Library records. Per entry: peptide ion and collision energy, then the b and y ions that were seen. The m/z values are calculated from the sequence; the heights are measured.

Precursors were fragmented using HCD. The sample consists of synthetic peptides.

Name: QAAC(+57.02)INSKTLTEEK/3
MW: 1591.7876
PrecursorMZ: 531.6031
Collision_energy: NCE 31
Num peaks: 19
147.113 30 y1
200.103 8 b2
271.140 19 b3
276.155 46 y2
405.198 4 y3
424.740 4 y7^2+
468.256 12 y8^2+
506.246 43 y4
525.277 63 y9^2+
581.819 87 y10^2+
619.330 26 y5
661.835 100 y11^2+
697.353 88 y12^2+
720.377 74 y6
732.872 22 y13^2+
848.472 13 y7
935.504 25 y8
1049.547 21 y9
1162.631 4 y10

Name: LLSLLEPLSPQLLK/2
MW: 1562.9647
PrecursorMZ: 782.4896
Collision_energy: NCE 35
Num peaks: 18
147.113 14 y1
227.175 51 b2
260.197 7 y2
314.207 57 b3
373.281 7 y3
427.292 18 b4
448.284 9 y8^2+
540.376 3 b5
598.392 43 y5
669.406 2 y12^2+
669.418 2 b6
685.424 21 y6
798.508 5 y7
895.561 100 y8
1024.604 34 y9
1137.688 21 y10
1250.772 5 y11
1337.804 11 y12

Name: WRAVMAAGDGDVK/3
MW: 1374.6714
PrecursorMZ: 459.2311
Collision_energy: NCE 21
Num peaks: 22
147.113 4 y1
246.181 14 y2
257.150 1 b4^2+
295.643 4 y6^2+
322.671 9 b5^2+
331.161 19 y7^2+
358.189 16 b6^2+
366.680 6 y8^2+
393.708 12 b7^2+
414.225 1 b3
418.230 12 y4
422.218 1 b8^2+
432.200 3 y9^2+
513.293 28 b4
533.257 17 y5
590.278 100 y6
644.334 33 b5
661.315 51 y7
715.371 49 b6
732.352 32 y8
786.408 10 b7
863.393 1 y9

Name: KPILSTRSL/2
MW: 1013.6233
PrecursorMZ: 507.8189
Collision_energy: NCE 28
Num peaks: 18
132.102 1 y1
219.134 2 y2
226.155 20 b2
338.703 1 y6^2+
339.239 19 b3
375.235 1 y3
395.245 1 y7^2+
398.756 4 b7^2+
442.272 5 b8^2+
443.771 89 y8^2+
452.323 14 b4
476.283 7 y4
539.355 2 b5
563.315 40 y5
640.403 1 b6
676.399 64 y6
789.483 43 y7
886.536 100 y8

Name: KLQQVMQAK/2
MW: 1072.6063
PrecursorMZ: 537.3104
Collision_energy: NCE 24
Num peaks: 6
147.113 21 y1
242.186 12 b2
473.263 2 y8^2+
832.435 100 y7
927.508 17 b8
945.519 75 y8

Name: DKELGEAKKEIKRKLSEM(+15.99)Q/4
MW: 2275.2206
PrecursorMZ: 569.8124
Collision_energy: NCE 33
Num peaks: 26
147.076 100 y1
244.129 28 b2
294.112 12 y2
373.172 23 b3
454.237 1 y7^2+
457.261 1 b12^3+
486.256 8 b4
509.295 3 b13^3+
511.964 1 y12^3+
535.643 11 y13^3+
543.277 2 b5
564.798 2 b10^2+
574.826 3 y9^2+
589.688 1 b15^3+
597.665 7 y15^3+
621.340 2 b11^2+
635.359 10 y16^3+
639.348 5 y10^2+
661.713 6 b17^3+
678.373 16 y17^3+
703.395 7 y11^2+
710.724 10 b18^3+
743.357 2 b7
767.443 2 y12^2+
802.961 2 y13^2+
895.993 4 y15^2+

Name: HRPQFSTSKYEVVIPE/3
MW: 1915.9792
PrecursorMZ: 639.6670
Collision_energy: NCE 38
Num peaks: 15
148.060 11 y1
245.113 100 y2
294.167 13 b2
519.279 2 b4
535.281 6 b9^2+
582.811 3 y10^2+
616.812 8 b10^2+
666.347 4 b5
681.333 12 b11^2+
730.868 9 b12^2+
753.379 2 b6
780.402 3 b13^2+
854.427 3 b7
941.459 5 b8
1069.554 4 b9

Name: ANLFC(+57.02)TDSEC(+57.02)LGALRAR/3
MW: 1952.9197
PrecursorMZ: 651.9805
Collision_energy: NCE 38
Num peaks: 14
175.119 62 y1
186.087 100 b2
246.156 11 y2
299.171 22 b3
458.761 23 y8^2+
523.282 6 y9^2+
566.798 98 y10^2+
624.312 25 y11^2+
674.836 37 y12^2+
754.851 91 y13^2+
828.385 62 y14^2+
884.927 13 y15^2+
916.515 6 y8
1045.557 3 y9

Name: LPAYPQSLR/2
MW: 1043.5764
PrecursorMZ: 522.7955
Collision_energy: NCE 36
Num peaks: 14
175.119 6 y1
211.144 13 b2
282.181 10 b3
288.203 1 y2
300.677 9 y5^2+
375.235 3 y3
382.208 6 y6^2+
445.245 2 b4
466.253 14 y8^2+
503.294 5 y4
600.346 100 y5
763.410 36 y6
834.447 52 y7
931.500 16 y8

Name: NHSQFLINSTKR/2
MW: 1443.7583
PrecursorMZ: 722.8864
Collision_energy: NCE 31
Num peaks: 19
175.119 17 y1
252.109 100 b2
303.214 3 y2
339.141 19 b3
404.262 3 y3
467.200 9 b4
491.294 6 y4
597.336 6 y10^2+
605.337 20 y5
614.268 8 b5
665.865 24 y11^2+
718.421 24 y6
727.352 7 b6
831.505 28 y7
840.436 4 b7
978.573 32 y8
1106.632 38 y9
1193.664 89 y10
1270.654 2 b11